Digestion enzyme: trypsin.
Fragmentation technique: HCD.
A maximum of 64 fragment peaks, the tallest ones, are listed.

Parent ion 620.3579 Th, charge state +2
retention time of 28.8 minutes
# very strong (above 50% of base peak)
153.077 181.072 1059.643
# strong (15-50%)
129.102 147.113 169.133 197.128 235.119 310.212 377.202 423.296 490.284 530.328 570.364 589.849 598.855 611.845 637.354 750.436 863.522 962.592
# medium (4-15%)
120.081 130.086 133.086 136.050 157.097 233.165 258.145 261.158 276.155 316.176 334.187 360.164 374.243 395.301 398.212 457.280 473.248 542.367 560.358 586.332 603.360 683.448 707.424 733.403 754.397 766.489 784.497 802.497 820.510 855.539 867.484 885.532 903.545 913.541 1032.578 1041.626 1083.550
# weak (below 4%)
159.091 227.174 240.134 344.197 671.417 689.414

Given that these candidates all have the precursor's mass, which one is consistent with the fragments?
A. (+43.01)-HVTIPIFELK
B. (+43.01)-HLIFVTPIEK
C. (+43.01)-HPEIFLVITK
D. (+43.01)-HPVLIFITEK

Candidate D: (+43.01)-HPVLIFITEK.

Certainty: firm, 99%
Ions assigned: immonium F at 120.08, y(1)-H2O at 129.10, y(1)-NH3 at 130.09, y(1) at 147.11, a(1) at 153.08, internal PV-CO at 169.13, b(1) at 181.07, internal PV at 197.13, internal LI at 227.17, internal IF-CO at 233.17, y(2)-H2O at 258.15, internal IF at 261.16, y(2) at 276.16, internal PVL at 310.21, internal LIF at 374.24, y(3) at 377.20, internal PVLI at 423.30, y(9)++ at 530.33, internal PVLIF at 570.36, b(5) at 603.36, prec-NH3++ at 611.85, y(5) at 637.35, internal PVLIFI at 683.45, b(6) at 750.44, y(8) at 962.59, y(9)-H2O at 1041.63, y(9) at 1059.64